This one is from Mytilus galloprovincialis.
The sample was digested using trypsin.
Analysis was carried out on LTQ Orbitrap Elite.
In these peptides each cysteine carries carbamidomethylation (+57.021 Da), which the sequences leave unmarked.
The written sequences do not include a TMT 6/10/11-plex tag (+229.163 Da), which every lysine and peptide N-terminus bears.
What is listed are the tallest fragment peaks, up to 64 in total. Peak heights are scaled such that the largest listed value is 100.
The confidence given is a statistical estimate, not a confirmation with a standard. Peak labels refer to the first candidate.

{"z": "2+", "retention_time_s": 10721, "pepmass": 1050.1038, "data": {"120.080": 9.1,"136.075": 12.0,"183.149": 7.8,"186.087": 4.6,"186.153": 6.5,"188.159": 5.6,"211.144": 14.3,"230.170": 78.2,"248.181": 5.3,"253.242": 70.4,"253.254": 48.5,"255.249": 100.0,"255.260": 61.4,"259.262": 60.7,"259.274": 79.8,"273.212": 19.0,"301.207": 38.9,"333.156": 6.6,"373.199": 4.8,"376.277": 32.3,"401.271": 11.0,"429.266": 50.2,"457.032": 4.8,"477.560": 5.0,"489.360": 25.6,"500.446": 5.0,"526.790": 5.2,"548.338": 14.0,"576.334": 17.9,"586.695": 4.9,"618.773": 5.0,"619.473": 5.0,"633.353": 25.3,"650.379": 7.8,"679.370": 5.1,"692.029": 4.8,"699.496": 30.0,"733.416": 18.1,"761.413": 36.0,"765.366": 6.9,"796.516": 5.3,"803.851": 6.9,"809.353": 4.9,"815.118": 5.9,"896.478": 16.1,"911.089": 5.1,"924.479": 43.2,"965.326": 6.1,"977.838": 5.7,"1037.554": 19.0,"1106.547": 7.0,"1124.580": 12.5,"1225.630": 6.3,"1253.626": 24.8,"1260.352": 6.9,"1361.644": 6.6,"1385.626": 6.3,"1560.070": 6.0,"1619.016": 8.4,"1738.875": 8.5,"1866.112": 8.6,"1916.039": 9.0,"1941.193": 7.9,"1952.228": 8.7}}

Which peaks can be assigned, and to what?
y(1)	376.277
y(2)	489.360
y(4)	699.496
b(1)	301.207
b(2)	429.266
b(3)	576.334
b(4)	633.353
b(5)	761.413
b(6)	924.479
b(7)	1037.554
b(8)	1124.580
b(9)	1253.626
a(1)	273.212
a(2)	401.271
a(3)	548.338
a(5)	733.416
a(6)	896.478
int(QFG)	333.156
imm(F)	120.080
imm(Y)	136.075
intact tag	230.170

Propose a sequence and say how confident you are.
AQFGQYLSEFPLIK (prob. 99%)

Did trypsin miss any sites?
Count: 0.

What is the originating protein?
Acyl-CoA dehydrogenase family member 9 (MGAL_10B005387, A0A8B6GUY1), residues 357 to 370.

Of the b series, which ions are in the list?
b1, b2, b3, b4, b5, b6, b7, b8 and b9.